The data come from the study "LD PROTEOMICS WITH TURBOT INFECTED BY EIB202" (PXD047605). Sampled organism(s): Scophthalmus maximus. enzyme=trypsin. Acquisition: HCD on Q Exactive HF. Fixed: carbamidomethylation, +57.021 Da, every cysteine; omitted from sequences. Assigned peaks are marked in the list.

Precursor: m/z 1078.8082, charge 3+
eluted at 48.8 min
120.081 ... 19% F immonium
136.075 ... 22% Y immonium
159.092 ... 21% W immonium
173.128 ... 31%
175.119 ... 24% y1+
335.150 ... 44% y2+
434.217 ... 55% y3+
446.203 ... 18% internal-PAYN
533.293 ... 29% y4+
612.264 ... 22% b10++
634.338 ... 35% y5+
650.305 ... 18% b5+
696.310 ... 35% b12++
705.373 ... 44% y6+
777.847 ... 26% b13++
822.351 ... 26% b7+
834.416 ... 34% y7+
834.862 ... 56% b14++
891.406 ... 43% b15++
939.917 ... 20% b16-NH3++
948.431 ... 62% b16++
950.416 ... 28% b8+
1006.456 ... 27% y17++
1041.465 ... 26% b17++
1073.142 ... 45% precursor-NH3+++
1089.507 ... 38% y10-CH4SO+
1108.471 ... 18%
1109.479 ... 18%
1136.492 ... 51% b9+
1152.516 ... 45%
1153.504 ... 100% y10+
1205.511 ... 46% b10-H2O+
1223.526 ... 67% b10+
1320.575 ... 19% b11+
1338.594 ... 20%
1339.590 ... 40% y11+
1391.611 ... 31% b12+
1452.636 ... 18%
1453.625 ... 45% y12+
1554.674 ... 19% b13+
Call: VEFHHGDQWSPAYNLNWGM[Oxidation]N[Deamidated]EATVVCR, good, 95%
Chemical formula: C142H200N40O44S2 | Calculated monoisotopic mass: 3233.4084 Da | Mass error: -1.7 ppm | Share of listed intensity explained: 89% | Backbone bonds with an ion: 19 of 26 | Order not shown by the fragments: V1-H5, G6-D7, G18-N20